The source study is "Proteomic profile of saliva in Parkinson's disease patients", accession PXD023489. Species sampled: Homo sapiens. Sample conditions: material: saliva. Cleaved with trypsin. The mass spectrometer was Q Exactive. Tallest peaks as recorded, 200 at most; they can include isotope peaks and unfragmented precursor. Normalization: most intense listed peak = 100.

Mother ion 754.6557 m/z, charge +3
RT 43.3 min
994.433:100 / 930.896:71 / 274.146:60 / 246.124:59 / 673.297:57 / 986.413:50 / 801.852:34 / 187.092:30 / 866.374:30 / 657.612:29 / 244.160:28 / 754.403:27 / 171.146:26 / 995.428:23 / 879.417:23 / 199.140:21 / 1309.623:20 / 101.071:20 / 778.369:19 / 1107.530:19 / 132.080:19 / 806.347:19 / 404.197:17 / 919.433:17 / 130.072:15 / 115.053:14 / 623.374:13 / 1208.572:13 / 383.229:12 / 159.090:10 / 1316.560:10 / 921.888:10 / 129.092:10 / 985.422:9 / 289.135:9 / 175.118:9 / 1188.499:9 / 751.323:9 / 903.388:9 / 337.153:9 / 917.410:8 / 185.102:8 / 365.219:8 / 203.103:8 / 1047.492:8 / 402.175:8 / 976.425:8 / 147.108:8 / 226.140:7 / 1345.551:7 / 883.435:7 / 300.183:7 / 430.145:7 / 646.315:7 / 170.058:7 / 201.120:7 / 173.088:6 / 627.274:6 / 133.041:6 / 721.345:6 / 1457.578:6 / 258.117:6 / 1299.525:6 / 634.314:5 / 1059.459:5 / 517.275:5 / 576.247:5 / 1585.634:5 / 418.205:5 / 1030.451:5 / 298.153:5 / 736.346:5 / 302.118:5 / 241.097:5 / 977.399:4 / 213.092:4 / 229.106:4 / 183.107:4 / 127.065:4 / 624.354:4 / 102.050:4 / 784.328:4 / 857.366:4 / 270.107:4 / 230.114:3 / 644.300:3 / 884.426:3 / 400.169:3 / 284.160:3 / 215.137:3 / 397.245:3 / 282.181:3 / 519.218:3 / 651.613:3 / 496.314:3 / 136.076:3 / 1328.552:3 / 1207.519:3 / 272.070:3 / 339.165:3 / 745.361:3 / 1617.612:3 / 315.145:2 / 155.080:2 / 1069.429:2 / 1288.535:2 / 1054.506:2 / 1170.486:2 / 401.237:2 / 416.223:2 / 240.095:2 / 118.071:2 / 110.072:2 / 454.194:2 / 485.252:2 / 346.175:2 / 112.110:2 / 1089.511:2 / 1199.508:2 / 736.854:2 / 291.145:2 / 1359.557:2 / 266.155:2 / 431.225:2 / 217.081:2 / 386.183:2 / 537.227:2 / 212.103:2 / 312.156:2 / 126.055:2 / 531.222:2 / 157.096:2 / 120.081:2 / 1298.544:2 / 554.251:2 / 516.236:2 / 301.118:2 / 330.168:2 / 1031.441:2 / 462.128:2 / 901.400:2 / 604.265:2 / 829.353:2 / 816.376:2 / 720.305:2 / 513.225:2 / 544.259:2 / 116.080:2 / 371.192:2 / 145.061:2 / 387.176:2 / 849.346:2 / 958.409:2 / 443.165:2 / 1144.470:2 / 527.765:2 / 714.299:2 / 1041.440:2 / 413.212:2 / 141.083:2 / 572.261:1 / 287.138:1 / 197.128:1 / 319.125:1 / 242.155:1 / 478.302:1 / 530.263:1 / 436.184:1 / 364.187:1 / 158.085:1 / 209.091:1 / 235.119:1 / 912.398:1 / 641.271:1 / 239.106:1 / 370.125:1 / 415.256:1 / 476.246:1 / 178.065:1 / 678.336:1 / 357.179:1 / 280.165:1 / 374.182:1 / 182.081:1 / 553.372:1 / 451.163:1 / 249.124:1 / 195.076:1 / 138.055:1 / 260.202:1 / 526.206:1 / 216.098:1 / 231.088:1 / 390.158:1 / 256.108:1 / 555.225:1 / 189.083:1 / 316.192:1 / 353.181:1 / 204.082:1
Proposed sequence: SWQEETRPGC(cam)GATEPGDC(cam)PK [99%]
Calculated monoisotopic mass: 2260.9477 Da
Error: -1.1 ppm
Share of listed intensity explained: 31%
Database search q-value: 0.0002
Observed mass: 2260.945 Da
Peptide ends: one end was not made by the enzyme
Order taken from the database: S1-Q3, P8-C10, T13-E14, C18-K20
Peak identities: 404.20 -> y3+, 519.22 -> y4+, 576.25 -> y5+, 673.30 -> y6+, 337.15 -> y6++, 903.39 -> y8+, 1031.44 -> y10+, 1345.55 -> y13+, 751.32 -> y14++, 801.85 -> y15++, 866.37 -> y16++, 930.90 -> y17++, 402.18 -> b3+, 531.22 -> b4+, 917.41 -> b7+, 1288.54 -> b11+, 386.18 -> y3-H2O+, 784.33 -> y7-H2O+, 857.37 -> y16-H2O++, 921.89 -> y17-H2O++, 986.41 -> y18-NH3++, 256.11 -> b2-H2O+, 246.12 -> a2+, 374.18 -> a3+, 212.10 -> int. GAT-H2O, 230.11 -> int. GAT, 270.11 -> int. PGD, 101.07 -> immonium Q, 133.04 -> immonium C(cam), 159.09 -> immonium W